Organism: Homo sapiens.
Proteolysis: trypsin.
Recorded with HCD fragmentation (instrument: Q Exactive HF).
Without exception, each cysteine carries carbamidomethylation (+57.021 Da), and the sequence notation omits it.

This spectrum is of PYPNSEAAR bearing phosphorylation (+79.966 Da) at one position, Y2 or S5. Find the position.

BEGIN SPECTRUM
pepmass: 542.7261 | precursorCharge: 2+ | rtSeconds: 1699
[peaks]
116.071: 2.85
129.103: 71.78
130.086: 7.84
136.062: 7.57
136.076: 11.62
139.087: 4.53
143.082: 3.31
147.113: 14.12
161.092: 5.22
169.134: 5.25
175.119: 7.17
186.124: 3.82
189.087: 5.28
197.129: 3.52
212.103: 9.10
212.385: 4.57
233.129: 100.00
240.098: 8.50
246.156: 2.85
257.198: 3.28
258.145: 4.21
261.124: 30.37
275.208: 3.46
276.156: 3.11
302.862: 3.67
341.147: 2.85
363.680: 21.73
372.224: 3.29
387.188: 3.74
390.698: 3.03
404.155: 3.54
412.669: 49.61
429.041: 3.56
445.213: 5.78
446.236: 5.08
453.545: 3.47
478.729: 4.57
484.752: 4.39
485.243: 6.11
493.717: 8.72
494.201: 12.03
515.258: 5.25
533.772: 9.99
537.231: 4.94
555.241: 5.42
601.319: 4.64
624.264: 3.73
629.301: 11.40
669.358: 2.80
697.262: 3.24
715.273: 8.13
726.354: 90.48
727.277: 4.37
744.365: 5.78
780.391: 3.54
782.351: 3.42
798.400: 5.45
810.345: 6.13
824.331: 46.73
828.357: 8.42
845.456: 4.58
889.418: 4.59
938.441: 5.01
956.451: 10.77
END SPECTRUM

The modification is on S5: PYPNS(+79.97)EAAR. There is a fit between b2 at 261.124, y7++ at 412.669 and y7 at 824.331 and S5, and none between b2 at 261.124, y7++ at 412.669 and y7 at 824.331 and Y2.

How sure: firm, 99%
Fragment assignments: 136.076 (Imm-Y) | 143.082 (int AA) | 175.119 (y1) | 212.103 (int PN) | 233.129 (a2) | 246.156 (y2) | 261.124 (b2) | 363.680 (y7-H3PO4++) | 404.155 (y7-NH3++) | 412.669 (y7++) | 445.213 (y8-H3PO4++) | 446.236 (y4) | 494.201 (y8++) | 515.258 (y5-H3PO4) | 629.301 (y6-H3PO4) | 726.354 (y7-H3PO4) | 727.277 (y6) | 824.331 (y7) | 889.418 (y8-H3PO4)